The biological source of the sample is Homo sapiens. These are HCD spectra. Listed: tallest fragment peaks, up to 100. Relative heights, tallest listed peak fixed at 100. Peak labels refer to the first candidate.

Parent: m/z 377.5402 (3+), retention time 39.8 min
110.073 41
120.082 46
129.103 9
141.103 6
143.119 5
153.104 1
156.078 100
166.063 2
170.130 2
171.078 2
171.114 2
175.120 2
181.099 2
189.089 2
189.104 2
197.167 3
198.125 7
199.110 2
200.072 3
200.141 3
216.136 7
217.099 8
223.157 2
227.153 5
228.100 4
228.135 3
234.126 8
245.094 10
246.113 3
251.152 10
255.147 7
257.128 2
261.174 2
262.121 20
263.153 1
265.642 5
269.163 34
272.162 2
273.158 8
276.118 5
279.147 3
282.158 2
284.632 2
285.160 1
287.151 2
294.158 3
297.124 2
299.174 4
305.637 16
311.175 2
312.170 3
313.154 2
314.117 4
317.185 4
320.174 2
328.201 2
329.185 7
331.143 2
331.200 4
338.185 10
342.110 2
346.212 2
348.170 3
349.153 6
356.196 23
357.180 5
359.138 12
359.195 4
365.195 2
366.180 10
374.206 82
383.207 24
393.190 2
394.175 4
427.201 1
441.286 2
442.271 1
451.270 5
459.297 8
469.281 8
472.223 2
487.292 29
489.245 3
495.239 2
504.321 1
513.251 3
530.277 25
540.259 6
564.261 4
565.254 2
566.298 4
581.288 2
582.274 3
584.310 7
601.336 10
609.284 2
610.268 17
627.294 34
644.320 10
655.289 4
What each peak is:
- 110.073: immonium H
- 120.082: immonium F
- 143.119: int GL-CO
- 156.078: y1
- 171.078: int ST-H2O
- 171.114: int GL
- 189.089: int ST
- 198.125: b2-H2O
- 199.110: b2-NH3
- 200.141: int LN-CO
- 216.136: b2
- 228.100: int STG-H2O
- 228.135: int LN
- 234.126: int NF-CO
- 246.113: int STG
- 251.152: y2-H2O
- 257.128: y4-NH3++
- 262.121: int NF
- 265.642: y4++
- 269.163: y2
- 272.162: int TGL
- 285.160: int GLN
- 299.174: b3-H2O
- 317.185: b3
- 346.212: a4
- 356.196: b4-H2O
- 357.180: b4-NH3
- 359.195: int STGL
- 365.195: y3-H2O
- 366.180: y3-NH3
- 374.206: b4
- 383.207: y3
- 459.297: a5
- 469.281: b5-H2O
- 487.292: b5
- 513.251: y4-NH3
- 530.277: y4
- 584.310: b6-NH3
- 601.336: b6
- 627.294: y5-NH3
- 644.320: y5
Peptide candidates:
1) KSTGLNFNLH [confident]
Chemical formula: C50H79N15O15 | Species: Homo sapiens | Residues the ladder does not order: K1-S2